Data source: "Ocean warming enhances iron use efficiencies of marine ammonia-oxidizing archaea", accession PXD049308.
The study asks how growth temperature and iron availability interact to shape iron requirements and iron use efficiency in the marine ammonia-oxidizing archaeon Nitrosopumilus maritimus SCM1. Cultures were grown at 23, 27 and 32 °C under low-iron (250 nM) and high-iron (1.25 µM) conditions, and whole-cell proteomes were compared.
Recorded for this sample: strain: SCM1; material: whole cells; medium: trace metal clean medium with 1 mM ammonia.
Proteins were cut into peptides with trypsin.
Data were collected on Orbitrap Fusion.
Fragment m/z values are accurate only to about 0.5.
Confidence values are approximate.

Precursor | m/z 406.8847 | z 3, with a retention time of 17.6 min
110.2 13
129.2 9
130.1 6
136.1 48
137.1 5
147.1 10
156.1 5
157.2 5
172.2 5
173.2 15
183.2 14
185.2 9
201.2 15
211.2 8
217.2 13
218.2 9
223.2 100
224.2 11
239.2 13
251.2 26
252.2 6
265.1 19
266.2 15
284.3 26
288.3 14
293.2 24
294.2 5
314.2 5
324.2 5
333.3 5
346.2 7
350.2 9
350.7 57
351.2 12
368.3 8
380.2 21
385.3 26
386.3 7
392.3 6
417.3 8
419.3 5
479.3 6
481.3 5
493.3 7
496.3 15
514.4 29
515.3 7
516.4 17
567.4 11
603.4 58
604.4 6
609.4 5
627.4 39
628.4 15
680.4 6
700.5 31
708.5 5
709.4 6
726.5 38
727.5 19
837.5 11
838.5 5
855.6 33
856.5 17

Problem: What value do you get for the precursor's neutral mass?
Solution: In daltons, 1217.632, from (m/z − 1.00728) × 3.

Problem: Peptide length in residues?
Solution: Peptide length = 10 residues.

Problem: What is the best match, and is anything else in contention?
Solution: LSYEVLETHK [99%]

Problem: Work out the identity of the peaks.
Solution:
147.1 → y1
284.3 → y2
385.3 → y3
514.4 → y4
627.4 → y5
314.2 → y5^2+
726.5 → y6
855.6 → y7
201.2 → b2
493.3 → b4
129.2 → y1-H2O
368.3 → y3-NH3
496.3 → y4-H2O
609.4 → y5-H2O
708.5 → y6-H2O
709.4 → y6-NH3
837.5 → y7-H2O
419.3 → y7-H2O^2+
183.2 → b2-H2O
346.2 → b3-H2O
173.2 → a2
110.2 → Imm-H
136.1 → Imm-Y
386.3 → y3 13C
515.3 → y4 13C
628.4 → y5 13C
727.5 → y6 13C
856.5 → y7 13C